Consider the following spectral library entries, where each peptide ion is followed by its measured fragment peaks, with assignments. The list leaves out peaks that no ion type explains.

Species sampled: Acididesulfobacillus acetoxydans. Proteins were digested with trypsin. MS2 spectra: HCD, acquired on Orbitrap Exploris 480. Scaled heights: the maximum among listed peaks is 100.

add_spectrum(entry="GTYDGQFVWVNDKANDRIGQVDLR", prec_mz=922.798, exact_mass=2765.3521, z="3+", peakList={131.082: (4, "a2"), 136.076: (35, "imm Y"), 159.077: (8, "b2"), 175.121: (5, "y1"), 186.089: (5, "internal-GQ"), 279.100: (5, "internal-YD"), 288.205: (81, "y2"), 304.131: (8, "b3-H2O"), 419.161: (5, "b4-H2O"), 437.167: (8, "b4"), 478.790: (4, "y8++"), 604.240: (6, "b6-H2O"), 605.230: (4, "b6-NH3"), 622.249: (4, "b6"), 692.891: (27, "y12++"), 751.312: (6, "b7-H2O"), 769.320: (6, "b7"), 807.425: (23, "y14++"), 856.959: (33, "y15++"), 868.393: (6, "b8"), 870.111: (10, "y22+++"), 916.792: (6, "precursor-H2O+++"), 917.129: (13, "precursor-NH3+++"), 941.491: (8, "y16-NH3++"), 950.001: (100, "y16++"), 956.562: (6, "y8"), 991.012: (5, "y17-NH3++"), 999.534: (58, "y17++"), 1064.562: (7, "y18-NH3++"), 1073.077: (60, "y18++"), 1128.596: (4, "y19-NH3++"), 1137.105: (10, "y19++"), 1165.615: (23, "y20++"), 1223.120: (18, "y21++"), 1223.624: (31, "y21++ iso1"), 1231.587: (4, "b22-NH3++"), 1240.090: (16, "b22++"), 1304.656: (4, "y22++")})
Certainty: 0.99

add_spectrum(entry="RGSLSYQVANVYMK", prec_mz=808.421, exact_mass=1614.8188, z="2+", peakList={104.054: (18, "imm M"), 129.103: (86, "y1-H2O"), 130.087: (37, "y1-NH3"), 136.077: (69, "imm Y"), 147.113: (77, "y1"), 278.155: (70, "y2"), 285.159: (13, "internal-VAN"), 396.710: (26, "b7++"), 414.250: (14, "b4"), 441.220: (81, "y3"), 446.242: (51, "b8++"), 481.759: (45, "b9++"), 538.778: (38, "b10++"), 588.315: (100, "b11++"), 654.330: (22, "y5"), 664.348: (15, "b6"), 725.368: (20, "y6"), 792.407: (60, "b7"), 799.429: (29, "precursor-H2O++"), 799.908: (46, "precursor-NH3++"), 891.467: (43, "b8"), 962.517: (56, "b9"), 1076.548: (96, "b10"), 1147.629: (58, "a11"), 1175.611: (96, "b11"), 1310.690: (31, "a12"), 1338.689: (87, "b12"), 1441.715: (21, "y13-H2O"), 1469.724: (41, "b13")})
Certainty: 0.99

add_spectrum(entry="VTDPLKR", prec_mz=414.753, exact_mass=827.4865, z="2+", peakList={112.088: (2, "imm R-NH3"), 173.129: (25, "a2"), 175.120: (19, "y1"), 183.115: (8, "b2-H2O"), 189.090: (3, "internal-TD-CO"), 201.124: (13, "b2"), 217.084: (5, "internal-TD"), 257.180: (26, "y4++"), 298.142: (5, "b3-H2O"), 303.216: (7, "y2"), 314.696: (14, "y5++"), 316.151: (2, "b3"), 356.210: (3, "y6-H2O++"), 365.220: (18, "y6++"), 405.748: (6, "precursor-H2O++"), 496.331: (4, "y4-NH3"), 513.354: (100, "y4"), 628.381: (34, "y5"), 654.392: (3, "b6"), 729.431: (33, "y6")})
Certainty: 0.98